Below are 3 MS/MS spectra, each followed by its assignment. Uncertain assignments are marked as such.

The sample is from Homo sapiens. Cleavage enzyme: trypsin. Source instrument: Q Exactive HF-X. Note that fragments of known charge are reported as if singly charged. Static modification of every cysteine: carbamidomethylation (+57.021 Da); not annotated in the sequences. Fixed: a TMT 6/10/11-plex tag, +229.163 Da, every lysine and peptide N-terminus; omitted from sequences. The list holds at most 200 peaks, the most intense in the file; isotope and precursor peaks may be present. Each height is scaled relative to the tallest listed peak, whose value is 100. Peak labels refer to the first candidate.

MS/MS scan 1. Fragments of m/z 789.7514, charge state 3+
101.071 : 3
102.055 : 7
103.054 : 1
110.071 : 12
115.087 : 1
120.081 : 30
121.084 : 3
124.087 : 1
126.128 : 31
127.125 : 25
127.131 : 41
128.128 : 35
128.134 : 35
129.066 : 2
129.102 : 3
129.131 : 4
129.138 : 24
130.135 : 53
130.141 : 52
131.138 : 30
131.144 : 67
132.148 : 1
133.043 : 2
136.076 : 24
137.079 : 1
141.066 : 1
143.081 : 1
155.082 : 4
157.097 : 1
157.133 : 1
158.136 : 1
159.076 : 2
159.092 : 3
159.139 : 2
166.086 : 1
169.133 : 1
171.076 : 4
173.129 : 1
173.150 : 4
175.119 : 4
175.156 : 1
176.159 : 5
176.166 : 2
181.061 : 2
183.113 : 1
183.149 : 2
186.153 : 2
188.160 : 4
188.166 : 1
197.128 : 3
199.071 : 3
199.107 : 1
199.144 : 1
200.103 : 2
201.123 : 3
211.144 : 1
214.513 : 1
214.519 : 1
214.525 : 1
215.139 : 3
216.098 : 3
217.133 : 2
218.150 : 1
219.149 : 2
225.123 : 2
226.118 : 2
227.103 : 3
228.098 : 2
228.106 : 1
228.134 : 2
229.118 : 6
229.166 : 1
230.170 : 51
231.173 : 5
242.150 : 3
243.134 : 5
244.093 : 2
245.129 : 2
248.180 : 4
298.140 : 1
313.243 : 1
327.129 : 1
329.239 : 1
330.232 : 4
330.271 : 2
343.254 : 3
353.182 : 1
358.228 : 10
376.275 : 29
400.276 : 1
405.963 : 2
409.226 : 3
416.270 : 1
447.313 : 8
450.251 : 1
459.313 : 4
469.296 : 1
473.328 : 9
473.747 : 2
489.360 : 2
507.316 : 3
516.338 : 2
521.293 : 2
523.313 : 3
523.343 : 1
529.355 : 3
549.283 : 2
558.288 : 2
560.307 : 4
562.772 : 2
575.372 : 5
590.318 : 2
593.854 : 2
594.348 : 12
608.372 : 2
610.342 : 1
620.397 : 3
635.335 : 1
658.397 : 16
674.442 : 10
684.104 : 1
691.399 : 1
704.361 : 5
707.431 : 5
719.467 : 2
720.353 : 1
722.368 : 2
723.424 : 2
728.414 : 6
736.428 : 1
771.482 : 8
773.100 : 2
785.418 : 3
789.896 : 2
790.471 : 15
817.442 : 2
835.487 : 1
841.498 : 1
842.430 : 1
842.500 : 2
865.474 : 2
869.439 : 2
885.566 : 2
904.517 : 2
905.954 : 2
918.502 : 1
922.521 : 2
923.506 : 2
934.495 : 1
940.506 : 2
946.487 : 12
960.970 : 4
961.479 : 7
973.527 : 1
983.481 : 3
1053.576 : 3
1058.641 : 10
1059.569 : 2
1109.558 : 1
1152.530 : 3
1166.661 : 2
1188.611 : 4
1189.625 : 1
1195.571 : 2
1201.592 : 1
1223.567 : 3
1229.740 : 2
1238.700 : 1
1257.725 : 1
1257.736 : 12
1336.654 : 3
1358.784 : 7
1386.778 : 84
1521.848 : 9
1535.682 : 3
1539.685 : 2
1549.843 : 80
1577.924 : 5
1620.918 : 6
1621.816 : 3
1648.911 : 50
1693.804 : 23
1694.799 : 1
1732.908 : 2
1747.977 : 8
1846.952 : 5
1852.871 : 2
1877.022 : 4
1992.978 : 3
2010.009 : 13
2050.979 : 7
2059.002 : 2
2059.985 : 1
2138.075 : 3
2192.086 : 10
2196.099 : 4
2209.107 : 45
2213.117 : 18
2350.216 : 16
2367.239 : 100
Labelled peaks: no ion series assigned
Candidate: no confident match

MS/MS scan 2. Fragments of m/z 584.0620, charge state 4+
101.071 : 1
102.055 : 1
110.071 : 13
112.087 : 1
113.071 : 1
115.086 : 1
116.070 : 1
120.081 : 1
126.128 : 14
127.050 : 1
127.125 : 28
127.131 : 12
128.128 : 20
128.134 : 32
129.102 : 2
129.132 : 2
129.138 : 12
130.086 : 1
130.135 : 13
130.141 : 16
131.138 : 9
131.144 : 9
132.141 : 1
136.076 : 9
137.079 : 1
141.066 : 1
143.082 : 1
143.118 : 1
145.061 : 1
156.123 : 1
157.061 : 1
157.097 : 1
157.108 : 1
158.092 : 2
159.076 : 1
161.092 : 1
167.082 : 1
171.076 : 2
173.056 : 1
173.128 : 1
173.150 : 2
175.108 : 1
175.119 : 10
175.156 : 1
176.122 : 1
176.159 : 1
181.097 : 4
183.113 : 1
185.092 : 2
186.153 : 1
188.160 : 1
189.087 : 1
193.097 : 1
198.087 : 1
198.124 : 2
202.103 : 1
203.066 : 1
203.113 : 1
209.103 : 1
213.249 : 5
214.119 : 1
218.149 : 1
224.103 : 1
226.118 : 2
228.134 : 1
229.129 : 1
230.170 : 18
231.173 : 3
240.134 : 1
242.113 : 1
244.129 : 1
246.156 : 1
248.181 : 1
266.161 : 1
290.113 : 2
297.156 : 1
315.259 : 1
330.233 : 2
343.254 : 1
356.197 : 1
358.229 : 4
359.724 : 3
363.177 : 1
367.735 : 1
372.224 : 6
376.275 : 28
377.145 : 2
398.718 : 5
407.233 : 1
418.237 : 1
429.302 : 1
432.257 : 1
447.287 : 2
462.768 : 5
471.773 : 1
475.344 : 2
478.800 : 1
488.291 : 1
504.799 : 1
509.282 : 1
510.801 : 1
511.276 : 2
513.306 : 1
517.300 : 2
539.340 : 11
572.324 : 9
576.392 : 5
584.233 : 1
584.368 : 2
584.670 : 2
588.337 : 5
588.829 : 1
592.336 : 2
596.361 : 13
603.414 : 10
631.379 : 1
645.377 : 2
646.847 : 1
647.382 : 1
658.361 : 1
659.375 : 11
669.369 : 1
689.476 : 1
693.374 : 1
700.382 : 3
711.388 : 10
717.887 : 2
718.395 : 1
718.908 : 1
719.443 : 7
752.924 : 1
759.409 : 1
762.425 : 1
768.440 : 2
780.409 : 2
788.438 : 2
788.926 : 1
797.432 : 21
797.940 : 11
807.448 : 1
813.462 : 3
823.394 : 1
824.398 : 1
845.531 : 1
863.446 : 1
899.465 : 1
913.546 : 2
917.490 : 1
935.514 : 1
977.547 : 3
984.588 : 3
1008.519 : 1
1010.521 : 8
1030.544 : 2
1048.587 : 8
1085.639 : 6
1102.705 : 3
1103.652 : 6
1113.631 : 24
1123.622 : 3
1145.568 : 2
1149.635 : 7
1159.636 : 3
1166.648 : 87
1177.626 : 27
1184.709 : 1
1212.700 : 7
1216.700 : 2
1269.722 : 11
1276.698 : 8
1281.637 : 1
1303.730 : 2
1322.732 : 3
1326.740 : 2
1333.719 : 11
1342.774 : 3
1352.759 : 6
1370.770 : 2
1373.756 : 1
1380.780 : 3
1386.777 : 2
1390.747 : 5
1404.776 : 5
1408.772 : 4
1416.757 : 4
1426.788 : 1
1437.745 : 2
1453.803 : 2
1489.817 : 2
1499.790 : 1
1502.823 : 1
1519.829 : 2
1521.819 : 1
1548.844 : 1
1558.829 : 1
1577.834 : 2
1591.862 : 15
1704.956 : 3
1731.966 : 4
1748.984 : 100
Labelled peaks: 102.055 (Imm-E), 126.128 (reporter), 127.125 (reporter), 127.131 (reporter), 128.128 (reporter), 128.134 (reporter), 129.132 (reporter), 129.138 (reporter), 130.135 (reporter), 130.141 (reporter), 131.138 (reporter), 131.144 (reporter), 132.141 (reporter isotope), 136.076 (Imm-Y), 137.079 (Imm-Y isotope), 230.170 (tag ion), 231.173 (tag ion isotope), 356.197 (y4^2+), 367.735 (b2^2+), 376.275 (y1), 432.257 (b3^2+), 539.340 (y2), 596.361 (y3), 658.361 (b8-H2O^2+), 693.374 (y4-H2O), 711.388 (y4), 717.887 (b9^2+), 759.409 (b10-H2O^2+), 780.409 (y5-H2O), 899.465 (y6), 913.546 (b4-CH4SO), 977.547 (b4), 984.588 (b5-CH4SO), 1048.587 (b5), 1113.631 (b6-CH4SO), 1149.635 (a6), 1177.626 (b6), 1212.700 (b7-CH4SO), 1269.722 (b8-CH4SO), 1276.698 (b7), 1333.719 (b8), 1370.770 (b9-CH4SO), 1416.757 (b9-H2O)
Candidate: M[+15.9949]KENAEVGTTSN[+0.9840]GYK (90%)
PTMs: oxidation on M1 and deamidation on N12; Formula: C91[13C]12H168N21[15N]3O34S; Bond coverage: 12 of 14; Taxon: Homo sapiens

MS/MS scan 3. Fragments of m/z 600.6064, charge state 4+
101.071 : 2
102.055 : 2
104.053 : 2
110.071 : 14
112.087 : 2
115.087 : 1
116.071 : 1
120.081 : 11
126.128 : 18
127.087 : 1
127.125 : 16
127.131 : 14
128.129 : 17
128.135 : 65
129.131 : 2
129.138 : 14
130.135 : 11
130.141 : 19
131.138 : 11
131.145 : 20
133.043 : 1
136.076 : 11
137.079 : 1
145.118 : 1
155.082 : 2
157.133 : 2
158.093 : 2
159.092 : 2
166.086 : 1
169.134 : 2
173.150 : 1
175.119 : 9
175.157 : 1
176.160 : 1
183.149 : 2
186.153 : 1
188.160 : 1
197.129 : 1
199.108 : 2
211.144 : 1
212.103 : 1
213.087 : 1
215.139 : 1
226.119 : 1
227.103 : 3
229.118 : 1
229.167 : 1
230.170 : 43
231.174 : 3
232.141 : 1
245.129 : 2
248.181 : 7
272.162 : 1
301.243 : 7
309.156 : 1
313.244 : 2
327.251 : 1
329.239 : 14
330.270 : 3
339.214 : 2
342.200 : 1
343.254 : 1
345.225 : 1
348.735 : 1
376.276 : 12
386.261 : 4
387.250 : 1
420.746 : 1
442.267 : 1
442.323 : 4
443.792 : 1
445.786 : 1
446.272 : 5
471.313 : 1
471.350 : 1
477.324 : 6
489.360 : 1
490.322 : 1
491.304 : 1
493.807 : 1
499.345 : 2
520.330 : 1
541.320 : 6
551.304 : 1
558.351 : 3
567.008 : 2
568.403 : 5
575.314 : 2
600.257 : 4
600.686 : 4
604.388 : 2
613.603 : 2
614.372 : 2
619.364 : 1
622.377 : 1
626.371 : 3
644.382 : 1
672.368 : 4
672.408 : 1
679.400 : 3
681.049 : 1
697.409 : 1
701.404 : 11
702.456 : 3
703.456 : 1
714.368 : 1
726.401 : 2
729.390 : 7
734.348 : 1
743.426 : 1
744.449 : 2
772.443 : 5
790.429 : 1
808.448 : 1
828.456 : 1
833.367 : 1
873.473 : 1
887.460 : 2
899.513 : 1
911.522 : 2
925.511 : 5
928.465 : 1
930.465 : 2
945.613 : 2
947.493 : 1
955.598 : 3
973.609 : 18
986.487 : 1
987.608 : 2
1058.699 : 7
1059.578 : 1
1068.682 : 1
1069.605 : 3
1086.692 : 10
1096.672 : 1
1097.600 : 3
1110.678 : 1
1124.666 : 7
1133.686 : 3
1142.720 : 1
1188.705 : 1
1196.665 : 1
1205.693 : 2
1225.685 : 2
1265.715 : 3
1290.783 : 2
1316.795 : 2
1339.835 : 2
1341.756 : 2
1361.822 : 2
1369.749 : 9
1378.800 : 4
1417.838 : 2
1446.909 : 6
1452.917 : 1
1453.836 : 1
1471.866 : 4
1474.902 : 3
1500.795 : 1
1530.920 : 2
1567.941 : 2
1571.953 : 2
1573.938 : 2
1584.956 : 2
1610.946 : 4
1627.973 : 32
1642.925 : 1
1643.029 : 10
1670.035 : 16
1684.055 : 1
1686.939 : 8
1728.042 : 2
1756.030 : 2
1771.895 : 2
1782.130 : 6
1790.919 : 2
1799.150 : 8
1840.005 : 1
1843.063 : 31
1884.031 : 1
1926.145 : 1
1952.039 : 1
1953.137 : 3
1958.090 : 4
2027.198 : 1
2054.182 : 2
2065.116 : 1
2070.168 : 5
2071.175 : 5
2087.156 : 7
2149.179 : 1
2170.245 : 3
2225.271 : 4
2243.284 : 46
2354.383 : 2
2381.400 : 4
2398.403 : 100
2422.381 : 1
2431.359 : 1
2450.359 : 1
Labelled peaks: no ion series assigned
Candidate: unidentified